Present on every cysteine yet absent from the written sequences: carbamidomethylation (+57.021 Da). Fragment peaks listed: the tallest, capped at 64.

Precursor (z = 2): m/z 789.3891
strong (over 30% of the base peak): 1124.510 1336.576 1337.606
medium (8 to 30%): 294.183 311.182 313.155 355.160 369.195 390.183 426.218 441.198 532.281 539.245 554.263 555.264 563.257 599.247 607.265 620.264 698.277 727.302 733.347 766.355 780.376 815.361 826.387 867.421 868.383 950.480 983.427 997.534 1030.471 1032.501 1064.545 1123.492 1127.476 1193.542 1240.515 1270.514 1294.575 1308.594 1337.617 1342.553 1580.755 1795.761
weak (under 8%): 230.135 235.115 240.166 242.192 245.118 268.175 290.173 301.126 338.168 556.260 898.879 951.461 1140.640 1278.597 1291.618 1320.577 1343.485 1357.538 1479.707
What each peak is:
766.355: y6
867.421: y7
1030.471: y8
1193.542: y9
1294.575: y10
780.376: precursor-H2O²⁺
Possible identities:
1. K(ac)LTYYTPEYETK - 0.55
2. (ac)-KLTYYTPEYETK - 0.35
Same sequence; the site is what is uncertain.
Neutral mass: 1576.764 Da

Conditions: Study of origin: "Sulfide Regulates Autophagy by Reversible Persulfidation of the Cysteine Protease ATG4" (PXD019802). The sample analysed here came from Arabidopsis thaliana. Recorded for this sample: genotype: wild type; material: leaf; treatment: abscisic acid; time: 3 h; medium: soil; extract: persulfidated proteins (tag-switch, streptavidin enrichment). Protein cleavage by trypsin. Instrument used: TripleTOF 5600.